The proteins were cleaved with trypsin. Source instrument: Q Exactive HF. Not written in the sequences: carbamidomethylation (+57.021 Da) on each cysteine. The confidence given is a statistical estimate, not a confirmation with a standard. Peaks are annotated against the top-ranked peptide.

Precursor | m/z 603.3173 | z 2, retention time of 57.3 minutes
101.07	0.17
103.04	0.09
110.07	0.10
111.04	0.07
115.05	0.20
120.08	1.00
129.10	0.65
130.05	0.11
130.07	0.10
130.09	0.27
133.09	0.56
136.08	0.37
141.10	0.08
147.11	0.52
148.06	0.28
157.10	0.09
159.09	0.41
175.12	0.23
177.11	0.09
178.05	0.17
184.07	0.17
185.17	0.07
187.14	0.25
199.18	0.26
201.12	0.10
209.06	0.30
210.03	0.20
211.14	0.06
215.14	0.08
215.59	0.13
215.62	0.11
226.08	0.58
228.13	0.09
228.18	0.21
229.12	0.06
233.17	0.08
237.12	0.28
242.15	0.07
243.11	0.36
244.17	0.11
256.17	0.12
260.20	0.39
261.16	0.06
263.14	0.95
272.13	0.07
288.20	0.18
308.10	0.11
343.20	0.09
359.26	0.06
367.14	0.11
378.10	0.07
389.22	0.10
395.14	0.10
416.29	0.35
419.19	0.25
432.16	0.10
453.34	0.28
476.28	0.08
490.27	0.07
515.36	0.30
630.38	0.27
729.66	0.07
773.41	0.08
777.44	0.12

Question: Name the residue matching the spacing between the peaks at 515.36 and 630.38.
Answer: The gap is 115.02, which matches aspartate (D), residue mass 115.03.

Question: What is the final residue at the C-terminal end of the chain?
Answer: Lysine, written K.

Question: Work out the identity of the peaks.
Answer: {"101.07": "imm(Q)", "120.08": "imm(F)", "129.10": "y1-H2O", "130.09": "y1-NH3", "147.11": "y1", "159.09": "imm(W)", "226.08": "b2-NH3", "243.11": "b2", "256.17": "int(VGV)", "260.20": "y2", "272.13": "int(DVG)", "359.26": "y3", "416.29": "y4", "419.19": "int(FDVG)", "515.36": "y5", "630.38": "y6", "777.44": "y7"}

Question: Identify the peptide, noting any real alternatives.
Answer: NQWFDVGVIK (99%)

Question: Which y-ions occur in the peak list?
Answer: y1, y2, y3, y4, y5, y6 and y7.

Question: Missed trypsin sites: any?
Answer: None.

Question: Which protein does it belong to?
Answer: Host cell factor 1 (Hcfc1, Q61191), residues 1820 to 1829.